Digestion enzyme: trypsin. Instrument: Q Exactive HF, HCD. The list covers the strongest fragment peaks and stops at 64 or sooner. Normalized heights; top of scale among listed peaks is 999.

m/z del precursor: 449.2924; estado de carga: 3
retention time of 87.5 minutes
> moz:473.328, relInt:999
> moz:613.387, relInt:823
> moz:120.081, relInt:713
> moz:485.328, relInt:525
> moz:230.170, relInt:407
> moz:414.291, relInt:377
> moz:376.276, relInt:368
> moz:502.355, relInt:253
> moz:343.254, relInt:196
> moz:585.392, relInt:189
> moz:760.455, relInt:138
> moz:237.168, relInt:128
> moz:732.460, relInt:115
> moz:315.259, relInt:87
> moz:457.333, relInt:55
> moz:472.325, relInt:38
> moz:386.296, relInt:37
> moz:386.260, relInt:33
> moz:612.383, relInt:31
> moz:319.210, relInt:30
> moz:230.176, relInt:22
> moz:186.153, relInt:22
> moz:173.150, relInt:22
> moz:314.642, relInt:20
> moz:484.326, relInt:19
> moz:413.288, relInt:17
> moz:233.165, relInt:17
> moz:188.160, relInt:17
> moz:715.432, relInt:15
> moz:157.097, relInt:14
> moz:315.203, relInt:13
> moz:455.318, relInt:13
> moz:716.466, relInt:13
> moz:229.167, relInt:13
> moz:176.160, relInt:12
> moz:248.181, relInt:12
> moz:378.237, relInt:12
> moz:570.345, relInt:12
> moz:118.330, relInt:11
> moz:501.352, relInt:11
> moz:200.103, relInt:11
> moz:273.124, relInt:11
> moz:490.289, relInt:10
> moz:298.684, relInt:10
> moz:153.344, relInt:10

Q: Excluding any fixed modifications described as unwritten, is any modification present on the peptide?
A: Yes, the following: a TMT 6/10/11-plex tag on the N-terminus and a TMT 6/10/11-plex tag on K8.

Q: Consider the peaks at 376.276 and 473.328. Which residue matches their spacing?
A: Taking the difference yields 97.052, in agreement with proline (P), residue mass 97.053.

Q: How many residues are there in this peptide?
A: It contains 8 residues.

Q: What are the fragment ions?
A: 376.276 y1 +K[+229.1629], 473.328 y2 +P, 237.168 y2 2+, 343.254 b1 +[+229.1629]-L, 414.291 b2 +A, 485.328 b3 +A, 613.387 b4 +Q, 760.455 b5 +F, 455.318 y2-H2O, 315.259 a1, 386.296 a2, 457.333 a3, 585.392 a4, 732.460 a5, 200.103 AQ internal, 120.081 imm. F, 230.170 cleaved tag

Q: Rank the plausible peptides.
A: [+229.1629]-LAAQFIPK[+229.1629]
Est. probability: 99%